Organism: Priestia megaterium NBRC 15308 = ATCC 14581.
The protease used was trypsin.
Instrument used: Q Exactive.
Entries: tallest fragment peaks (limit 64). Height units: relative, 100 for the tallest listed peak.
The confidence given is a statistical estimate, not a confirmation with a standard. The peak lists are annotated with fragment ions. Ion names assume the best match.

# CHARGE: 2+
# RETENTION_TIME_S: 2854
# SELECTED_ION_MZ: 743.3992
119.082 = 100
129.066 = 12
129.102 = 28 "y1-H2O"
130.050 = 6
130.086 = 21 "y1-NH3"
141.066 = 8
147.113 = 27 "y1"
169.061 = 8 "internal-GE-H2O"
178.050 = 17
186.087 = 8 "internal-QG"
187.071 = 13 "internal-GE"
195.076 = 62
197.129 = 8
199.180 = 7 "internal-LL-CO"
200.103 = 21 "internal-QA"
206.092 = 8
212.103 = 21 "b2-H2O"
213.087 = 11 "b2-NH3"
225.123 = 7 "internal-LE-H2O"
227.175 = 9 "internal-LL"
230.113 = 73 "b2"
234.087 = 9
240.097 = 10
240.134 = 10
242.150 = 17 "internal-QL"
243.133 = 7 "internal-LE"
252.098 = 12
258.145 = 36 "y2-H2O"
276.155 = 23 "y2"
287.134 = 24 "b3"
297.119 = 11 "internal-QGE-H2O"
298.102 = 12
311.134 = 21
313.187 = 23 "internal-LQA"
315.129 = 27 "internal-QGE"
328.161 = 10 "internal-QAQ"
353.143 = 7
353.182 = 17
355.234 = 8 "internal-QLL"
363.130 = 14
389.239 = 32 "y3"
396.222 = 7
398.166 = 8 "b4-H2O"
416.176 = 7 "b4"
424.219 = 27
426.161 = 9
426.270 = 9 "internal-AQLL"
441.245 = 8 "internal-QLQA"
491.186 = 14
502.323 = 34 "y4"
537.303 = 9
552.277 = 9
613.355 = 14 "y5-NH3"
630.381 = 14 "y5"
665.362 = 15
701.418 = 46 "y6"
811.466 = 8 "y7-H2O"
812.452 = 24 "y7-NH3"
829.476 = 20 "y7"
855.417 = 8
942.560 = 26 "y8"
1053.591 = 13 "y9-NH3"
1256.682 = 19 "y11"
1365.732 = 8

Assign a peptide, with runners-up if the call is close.
TQGEQLQAQLLEK
ID confidence: firm

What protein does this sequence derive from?
Polyhydroxyalkanoic acid synthase, PhaR subunit (phaR, A0A0B6AHX9), residues 157 to 169.

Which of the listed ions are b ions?
b2, b3 and b4.

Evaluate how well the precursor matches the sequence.
Error in ppm: +0.3 (calculated m/z 743.3990).

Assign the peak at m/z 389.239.
m/z 389.239 is labelled y3, which refers to the last 3 residues (LEK), charge 1+.